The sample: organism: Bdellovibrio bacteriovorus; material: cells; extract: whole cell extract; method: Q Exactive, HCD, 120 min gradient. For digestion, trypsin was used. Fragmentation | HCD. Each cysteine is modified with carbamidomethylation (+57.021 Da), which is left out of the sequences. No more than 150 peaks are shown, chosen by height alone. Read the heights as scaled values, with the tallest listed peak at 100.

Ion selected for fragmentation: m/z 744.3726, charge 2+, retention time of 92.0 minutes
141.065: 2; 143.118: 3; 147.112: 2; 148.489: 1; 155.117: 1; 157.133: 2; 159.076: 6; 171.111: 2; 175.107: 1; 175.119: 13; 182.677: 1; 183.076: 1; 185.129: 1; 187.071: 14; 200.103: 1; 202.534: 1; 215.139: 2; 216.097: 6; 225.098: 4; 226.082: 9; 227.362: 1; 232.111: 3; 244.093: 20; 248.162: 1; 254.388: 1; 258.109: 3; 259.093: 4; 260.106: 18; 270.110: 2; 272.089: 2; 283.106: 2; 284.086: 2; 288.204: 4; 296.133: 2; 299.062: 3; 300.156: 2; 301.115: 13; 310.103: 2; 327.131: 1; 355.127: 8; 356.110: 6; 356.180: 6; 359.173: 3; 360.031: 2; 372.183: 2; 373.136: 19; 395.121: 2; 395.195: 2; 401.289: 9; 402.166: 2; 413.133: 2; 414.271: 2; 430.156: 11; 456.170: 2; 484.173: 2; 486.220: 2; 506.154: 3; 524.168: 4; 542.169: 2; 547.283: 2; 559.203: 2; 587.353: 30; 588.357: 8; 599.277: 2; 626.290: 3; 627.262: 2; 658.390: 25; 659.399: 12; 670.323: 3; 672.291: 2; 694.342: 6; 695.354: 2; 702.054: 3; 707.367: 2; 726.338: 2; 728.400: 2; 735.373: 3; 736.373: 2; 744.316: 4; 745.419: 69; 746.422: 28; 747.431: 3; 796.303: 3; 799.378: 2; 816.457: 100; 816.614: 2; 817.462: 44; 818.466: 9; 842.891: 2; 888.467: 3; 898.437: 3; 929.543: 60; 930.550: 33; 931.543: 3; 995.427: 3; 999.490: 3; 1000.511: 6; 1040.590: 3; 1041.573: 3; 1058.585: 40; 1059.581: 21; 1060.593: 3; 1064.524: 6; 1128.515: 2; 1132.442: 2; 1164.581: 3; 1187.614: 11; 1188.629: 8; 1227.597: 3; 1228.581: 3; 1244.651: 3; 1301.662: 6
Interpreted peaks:
y1	175.119
y2	288.204
y3	401.289
y5	587.353
y6	658.390
y8	816.457
y9	929.543
y10	1058.585
y11	1187.614
y12	1301.662
b2	187.071
b3	301.115
b4	430.156
b5	559.203
b6	672.291
y7-17	728.400
b3-18	283.106
b3-17	284.086
b4-17	413.133
b5-17	542.169
a2	159.076
a4	402.166
prec-18^2	735.373
int(LA-28)	157.133
int(LA)	185.129
int(SAG)	216.097
int(EN-18)	226.082
int(EN)	244.093
int(AGE)	258.109
int(EE)	259.093
int(GEI)	300.156
int(ENE-18)	355.127
int(ENE)	373.136
int(NEEL)	486.220
y5 M+1	588.357
y6 M+1	659.399
y8 M+1	817.462
y8 M+2	818.466
y9 M+1	930.550
y10 M+1	1059.581
y10 M+2	1060.593
Possible sequences:
* GENEELASAGEIIR (confident)
Modified residues: none
Molecular formula: C61H102N18O25
Monoisotopic mass: 1486.7264 Da
Precursor mass error: +2.9 ppm
Explained intensity: 66%
Backbone bonds with an ion: 10 of 13
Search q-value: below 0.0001
Protein match: Uncharacterized protein (B9G79_14770, A0A1Z3NBB9)
Protein positions: 280-293
Precursor neutral mass: 1486.731 Da
Order taken from the database: G1-E2, A7-S8, G10-E11